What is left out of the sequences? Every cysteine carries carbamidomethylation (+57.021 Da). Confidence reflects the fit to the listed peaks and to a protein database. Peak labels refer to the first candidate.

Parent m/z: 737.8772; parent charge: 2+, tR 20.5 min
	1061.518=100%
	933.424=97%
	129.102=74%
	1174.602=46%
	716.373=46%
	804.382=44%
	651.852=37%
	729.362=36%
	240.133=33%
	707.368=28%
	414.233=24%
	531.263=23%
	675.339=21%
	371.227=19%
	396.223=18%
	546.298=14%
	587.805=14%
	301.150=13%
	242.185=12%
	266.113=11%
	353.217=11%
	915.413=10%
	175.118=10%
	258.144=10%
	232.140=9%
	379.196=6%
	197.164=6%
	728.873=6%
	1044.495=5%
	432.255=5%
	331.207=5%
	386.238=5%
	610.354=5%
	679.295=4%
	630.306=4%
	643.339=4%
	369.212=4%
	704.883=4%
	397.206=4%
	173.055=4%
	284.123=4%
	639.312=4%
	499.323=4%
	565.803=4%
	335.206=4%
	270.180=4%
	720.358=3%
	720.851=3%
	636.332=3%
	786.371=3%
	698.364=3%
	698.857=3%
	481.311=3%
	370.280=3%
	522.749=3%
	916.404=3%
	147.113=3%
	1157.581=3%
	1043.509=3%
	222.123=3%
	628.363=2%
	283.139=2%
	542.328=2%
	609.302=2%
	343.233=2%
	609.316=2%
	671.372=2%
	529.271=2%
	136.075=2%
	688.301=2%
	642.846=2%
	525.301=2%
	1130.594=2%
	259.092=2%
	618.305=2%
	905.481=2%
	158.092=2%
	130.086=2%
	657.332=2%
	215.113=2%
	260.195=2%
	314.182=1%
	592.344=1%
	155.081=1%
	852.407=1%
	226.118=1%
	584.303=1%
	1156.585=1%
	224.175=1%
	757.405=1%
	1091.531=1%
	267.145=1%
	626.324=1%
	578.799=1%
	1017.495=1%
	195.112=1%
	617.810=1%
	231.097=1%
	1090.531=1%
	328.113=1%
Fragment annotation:
- 175.118: y1
- 232.140: y2
- 331.207: y3
- 432.255: y4
- 546.298: y5
- 675.339: y6
- 804.382: y7
- 933.424: y8
- 1061.518: y9
- 531.263: y9^2+
- 1174.602: y10
- 587.805: y10^2+
- 651.852: y11^2+
- 173.055: b1
- 301.150: b2
- 414.233: b3
- 542.328: b4
- 671.372: b5
- 158.092: y1-NH3
- 215.113: y2-NH3
- 314.182: y3-NH3
- 529.271: y5-NH3
- 657.332: y6-H2O
- 786.371: y7-H2O
- 915.413: y8-H2O
- 916.404: y8-NH3
- 1044.495: y9-NH3
- 522.749: y9-NH3^2+
- 1156.585: y10-H2O
- 1157.581: y10-NH3
- 578.799: y10-H2O^2+
- 642.846: y11-H2O^2+
- 643.339: y11-NH3^2+
- 283.139: b2-H2O
- 284.123: b2-NH3
- 396.223: b3-H2O
- 397.206: b3-NH3
- 525.301: b4-NH3
- 386.238: a3
- 728.873: p-H2O^2+
- 729.362: p-NH3^2+
- 231.097: internal EE-CO
- 240.133: internal KE-H2O
- 242.185: internal KL
- 258.144: internal KE
- 259.092: internal EE
- 353.217: internal LKE-H2O
- 370.280: internal KLK
- 371.227: internal LKE
- 499.323: internal KLKE
Candidates:
- (carb)-EKLKEEENTVGR 99%
Intensity explained: 71% | Backbone bonds with an ion: 11 of 11 | Protein: Fructosamine-3-kinase (FN3K, Q9H479) | Location: 119-130 | Measured neutral mass: 1473.740 Da

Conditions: Taxon: Homo sapiens. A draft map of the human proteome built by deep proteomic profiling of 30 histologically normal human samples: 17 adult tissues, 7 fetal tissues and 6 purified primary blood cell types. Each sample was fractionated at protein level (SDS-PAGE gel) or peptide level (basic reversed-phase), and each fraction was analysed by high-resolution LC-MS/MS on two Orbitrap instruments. Conditions of this sample: clinical group: histologically normal; time: fetal; material: testis; extract: basic reversed-phase peptide fractionation; method: basic reversed-phase fractionation, LTQ Orbitrap Elite; fraction: 14. The sample was digested using trypsin. Note that fragmentation was by HCD.